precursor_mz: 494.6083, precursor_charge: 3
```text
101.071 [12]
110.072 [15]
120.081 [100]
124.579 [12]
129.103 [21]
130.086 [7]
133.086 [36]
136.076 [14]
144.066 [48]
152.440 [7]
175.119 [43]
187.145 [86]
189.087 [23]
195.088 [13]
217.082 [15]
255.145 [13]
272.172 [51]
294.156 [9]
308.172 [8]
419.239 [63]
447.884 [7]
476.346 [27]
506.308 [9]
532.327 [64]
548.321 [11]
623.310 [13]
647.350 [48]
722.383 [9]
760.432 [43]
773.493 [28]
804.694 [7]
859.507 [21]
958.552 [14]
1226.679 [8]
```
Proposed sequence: DTLGHVVLDLFPR
Chance of being right: 99%
Formula: C68H108N18O19 | Source protein: Thimet oligopeptidase A, putative (Tb07.8P12.250, Q57U35) | Protein positions: 404-416 | Observed mass: 1480.803 Da
Fragment matches: y1 = 175.119, y2 = 272.172, y3 = 419.239, y4 = 532.327, y5 = 647.350, y6 = 760.432, y7 = 859.507, y9++ = 548.321, b2 = 217.082, b6 = 623.310, b7 = 722.383, y2-NH3 = 255.145, a2 = 189.087, internal GH = 195.088, internal GHV = 294.156, internal LGH = 308.172, immonium H = 110.072, immonium F = 120.081

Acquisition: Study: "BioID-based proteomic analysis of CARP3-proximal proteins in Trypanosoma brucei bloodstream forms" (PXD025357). Organism of origin: Trypanosoma brucei. Protease for the digest: trypsin. Spectra from Q Exactive. The peak lists were processed by MaxQuant, which moves fragments of known charge to their 1+ m/z.